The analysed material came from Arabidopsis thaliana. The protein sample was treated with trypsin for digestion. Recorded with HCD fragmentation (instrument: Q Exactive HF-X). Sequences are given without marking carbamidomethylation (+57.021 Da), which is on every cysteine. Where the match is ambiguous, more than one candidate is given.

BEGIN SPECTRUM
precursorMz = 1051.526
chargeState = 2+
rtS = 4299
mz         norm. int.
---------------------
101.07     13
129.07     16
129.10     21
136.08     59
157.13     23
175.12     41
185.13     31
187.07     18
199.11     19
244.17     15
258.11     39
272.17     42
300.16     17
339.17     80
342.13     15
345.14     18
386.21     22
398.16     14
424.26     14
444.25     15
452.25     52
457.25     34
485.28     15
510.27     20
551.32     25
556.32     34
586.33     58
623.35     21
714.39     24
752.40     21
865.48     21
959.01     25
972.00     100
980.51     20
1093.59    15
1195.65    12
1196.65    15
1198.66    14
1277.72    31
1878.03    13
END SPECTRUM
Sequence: AGELSAAEIDN[+0.9840]LM[+15.9949]TIVANPR, probability 50%; alternatively AGELSAAEIDNLM[+15.9949]TIVANPR isolated at M+1, probability 5%
Marked peaks under the best match: 272.17 y2; 175.12 y1; 258.11 b3; 556.32 y5; 457.25 y4; 386.21 y3; 300.16 internal GEL; 129.07 b2; 101.07 a2